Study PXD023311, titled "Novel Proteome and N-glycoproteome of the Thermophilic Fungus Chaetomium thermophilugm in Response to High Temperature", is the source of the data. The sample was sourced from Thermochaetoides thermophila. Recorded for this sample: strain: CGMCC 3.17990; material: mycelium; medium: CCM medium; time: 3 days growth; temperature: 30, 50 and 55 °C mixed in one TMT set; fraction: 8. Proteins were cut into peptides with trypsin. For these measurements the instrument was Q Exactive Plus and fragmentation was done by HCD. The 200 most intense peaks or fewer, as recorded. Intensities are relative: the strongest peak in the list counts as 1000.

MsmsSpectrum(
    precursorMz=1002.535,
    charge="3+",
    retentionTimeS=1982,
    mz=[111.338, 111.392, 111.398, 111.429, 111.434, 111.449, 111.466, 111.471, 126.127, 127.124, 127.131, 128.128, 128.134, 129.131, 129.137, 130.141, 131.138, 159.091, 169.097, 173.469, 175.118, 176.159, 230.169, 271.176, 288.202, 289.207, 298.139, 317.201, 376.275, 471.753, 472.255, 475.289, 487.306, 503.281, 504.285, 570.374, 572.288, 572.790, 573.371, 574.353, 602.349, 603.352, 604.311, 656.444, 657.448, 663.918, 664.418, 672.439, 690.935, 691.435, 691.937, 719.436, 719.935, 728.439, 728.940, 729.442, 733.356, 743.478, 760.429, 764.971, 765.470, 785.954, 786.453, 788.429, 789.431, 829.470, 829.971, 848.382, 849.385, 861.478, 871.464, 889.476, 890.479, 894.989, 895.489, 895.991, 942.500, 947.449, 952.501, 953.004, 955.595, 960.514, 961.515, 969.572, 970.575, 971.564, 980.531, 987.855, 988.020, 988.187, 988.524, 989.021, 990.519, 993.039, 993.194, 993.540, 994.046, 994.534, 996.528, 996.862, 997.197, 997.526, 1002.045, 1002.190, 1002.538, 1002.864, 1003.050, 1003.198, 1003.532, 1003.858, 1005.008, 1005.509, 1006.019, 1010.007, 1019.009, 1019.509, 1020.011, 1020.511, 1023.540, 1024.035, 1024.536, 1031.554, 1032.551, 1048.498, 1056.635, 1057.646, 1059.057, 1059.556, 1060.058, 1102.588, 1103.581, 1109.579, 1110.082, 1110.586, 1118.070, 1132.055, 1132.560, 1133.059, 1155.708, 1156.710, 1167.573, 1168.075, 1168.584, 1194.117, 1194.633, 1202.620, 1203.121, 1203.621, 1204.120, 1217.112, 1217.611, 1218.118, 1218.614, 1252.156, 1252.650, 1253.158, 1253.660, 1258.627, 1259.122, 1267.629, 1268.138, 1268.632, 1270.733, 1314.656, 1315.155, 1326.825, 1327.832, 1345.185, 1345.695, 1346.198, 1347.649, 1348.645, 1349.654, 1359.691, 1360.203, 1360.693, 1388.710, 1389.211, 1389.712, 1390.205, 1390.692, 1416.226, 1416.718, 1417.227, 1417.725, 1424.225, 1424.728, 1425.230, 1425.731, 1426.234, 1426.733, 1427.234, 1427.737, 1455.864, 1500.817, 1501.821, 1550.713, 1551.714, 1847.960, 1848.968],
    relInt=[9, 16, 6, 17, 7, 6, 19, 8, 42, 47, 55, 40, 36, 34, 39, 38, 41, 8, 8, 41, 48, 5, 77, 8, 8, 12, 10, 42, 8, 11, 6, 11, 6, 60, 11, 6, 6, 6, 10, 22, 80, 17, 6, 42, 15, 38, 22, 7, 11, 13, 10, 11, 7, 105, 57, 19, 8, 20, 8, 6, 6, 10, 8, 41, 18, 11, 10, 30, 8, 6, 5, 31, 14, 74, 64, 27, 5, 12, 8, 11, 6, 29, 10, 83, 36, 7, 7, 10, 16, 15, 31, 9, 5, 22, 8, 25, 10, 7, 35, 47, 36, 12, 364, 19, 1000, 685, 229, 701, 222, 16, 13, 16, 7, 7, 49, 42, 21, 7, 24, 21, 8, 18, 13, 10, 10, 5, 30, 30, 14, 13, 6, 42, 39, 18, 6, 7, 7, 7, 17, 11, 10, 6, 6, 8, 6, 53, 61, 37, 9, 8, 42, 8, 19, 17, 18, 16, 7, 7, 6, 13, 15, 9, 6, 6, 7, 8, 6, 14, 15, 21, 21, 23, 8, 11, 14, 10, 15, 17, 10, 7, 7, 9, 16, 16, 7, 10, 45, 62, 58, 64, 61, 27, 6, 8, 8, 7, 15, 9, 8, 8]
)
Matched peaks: y_1+ +R at 175.118, y_2+ +I at 288.202, y_5+ +TLA at 573.371, y_6+ +V at 672.439, y_7+ +A at 743.478, y_9+ +PE at 969.572, y_10+ +K(tmt) at 1326.825, y_10++ at 663.918, y_11+ +E at 1455.864, y_11++ at 728.439, y_12++ +D at 785.954, y_13++ +S at 829.470, y_14++ +M at 894.989, y_15++ +D at 952.501, y_16++ +A at 988.020, y_17++ +A at 1023.540, y_18++ +A at 1059.057, y_19++ +T at 1109.579, y_20++ +W at 1202.620, y_21++ +V at 1252.156, y_22++ +W at 1345.185, b_1+ +(tmt)-S at 317.201, b_2+ +W at 503.281, b_3+ +V at 602.349, b_4+ +W at 788.429, b_5+ +T at 889.476, b_6+ +A at 960.514, b_7+ +A at 1031.554, b_8+ +A at 1102.588, b_9+ +D at 1217.611, b_10+ +M at 1348.645, b_12+ +SD at 1550.713, b_14++ +EK(tmt) at 1019.009, b_16++ +PE at 1132.055, b_17++ +A at 1167.573, b_18++ +V at 1217.112, b_19++ +T at 1267.629, b_21++ +LA at 1359.691, b_22++ +I at 1416.226, y_2-NH3+ at 271.176, y_11-H2O++ at 719.436, y_20-NH3++ at 1194.117, b_5-H2O+ at 871.464, b_6-H2O+ at 942.500, b_14-H2O++ at 1010.007, b_19-H2O++ at 1258.627, a_1+ at 289.207, a_2+ at 475.289, a_3+ at 574.353, a_4+ at 760.429, a_5+ at 861.478, precursor-H2O+++ at 996.528, internal-PEA at 298.139, internal-EK(tmt) at 487.306, Imm-W at 159.091, tag ion at 230.169, reporter at 126.127, reporter at 127.124, reporter at 127.131, reporter at 128.128, reporter at 128.134, reporter at 129.131, reporter at 129.137, reporter at 130.141, reporter at 131.138, b_2+ M+1 at 504.285, b_3+ M+1 at 603.352, y_10++ M+1 at 664.418, y_11-H2O++ M+1 at 719.935, y_11++ M+1 at 728.940, y_11++ M+2 at 729.442, y_12++ M+1 at 786.453, b_4+ M+1 at 789.431, y_13++ M+1 at 829.971, b_5+ M+1 at 890.479, y_14++ M+1 at 895.489, y_14++ M+2 at 895.991, y_15++ M+1 at 953.004, b_6+ M+1 at 961.515, y_9+ M+1 at 970.575, y_16++ M+1 at 988.524, y_16++ M+2 at 989.021, precursor-H2O+++ M+1 at 996.862, precursor-H2O+++ M+2 at 997.197, precursor-H2O+++ M+3 at 997.526, b_14++ M+1 at 1019.509, b_14++ M+2 at 1020.011, b_14++ M+3 at 1020.511, y_17++ M+1 at 1024.035, y_17++ M+2 at 1024.536, b_7+ M+1 at 1032.551, y_18++ M+1 at 1059.556, y_18++ M+2 at 1060.058, y_19++ M+1 at 1110.082, y_19++ M+2 at 1110.586, b_16++ M+1 at 1132.560, b_16++ M+2 at 1133.059, b_17++ M+1 at 1168.075, b_17++ M+2 at 1168.584, y_20++ M+1 at 1203.121, y_20++ M+2 at 1203.621, y_20++ M+3 at 1204.120, b_9+ M+1 at 1218.614, y_21++ M+1 at 1252.650, y_21++ M+2 at 1253.158, y_21++ M+3 at 1253.660, b_19-H2O++ M+1 at 1259.122, b_19++ M+1 at 1268.138, b_19++ M+2 at 1268.632, y_10+ M+1 at 1327.832, y_22++ M+1 at 1345.695, y_22++ M+2 at 1346.198, b_10+ M+1 at 1349.654, b_21++ M+1 at 1360.203, b_22++ M+1 at 1416.718, b_22++ M+2 at 1417.227, b_22++ M+3 at 1417.725, b_12+ M+1 at 1551.714
Rank 1: (tmt)-SWVWTAAADMSDEK(tmt)PEAVTLAIR, good, 90%
Formula: C129[13C]8H215N31[15N]2O40S | Share of listed intensity explained: 39% | Precursor neutral mass: 3004.583 Da